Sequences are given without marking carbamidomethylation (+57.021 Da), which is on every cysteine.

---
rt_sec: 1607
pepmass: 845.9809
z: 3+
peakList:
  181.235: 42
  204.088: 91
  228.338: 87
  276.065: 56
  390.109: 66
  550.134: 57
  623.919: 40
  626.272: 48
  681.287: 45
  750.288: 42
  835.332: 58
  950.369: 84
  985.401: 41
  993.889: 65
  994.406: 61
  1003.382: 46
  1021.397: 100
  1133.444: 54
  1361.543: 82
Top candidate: CDNCPYNHNPDQADTDKNGEGD - very likely, 90%
Modified residues: only the fixed ones
Monoisotopic mass: 2534.9299 Da
Share of listed intensity explained: 60%
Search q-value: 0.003
Protein: Thrombospondin-1 (Thbs1, P35441)
Position in protein: 774-795
Species: Mus musculus
Observed mass: 2534.921 Da
Specificity: one end was not made by the enzyme
Order not fixed by the main ion series: C1-D2, P5-N9, P10-Q12, T15-D22
Ion assignments: 276.065 [b2], 390.109 [b3], 550.134 [b4], 681.287 [y13^2], 835.332 [y8], 950.369 [y9], 985.401 [y18-NH3^2], 993.889 [y18^2], 1003.382 [y10-H2O], 1021.397 [y10], 1361.543 [y13]

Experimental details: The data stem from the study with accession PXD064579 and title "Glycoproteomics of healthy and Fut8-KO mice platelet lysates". The sample comes from Mus musculus. The sample: material: platelet lysate; extract: HILIC glycopeptide enrichment of tryptic peptides. Digestion protease: trypsin. Acquisition: HCD on Orbitrap Exploris 480.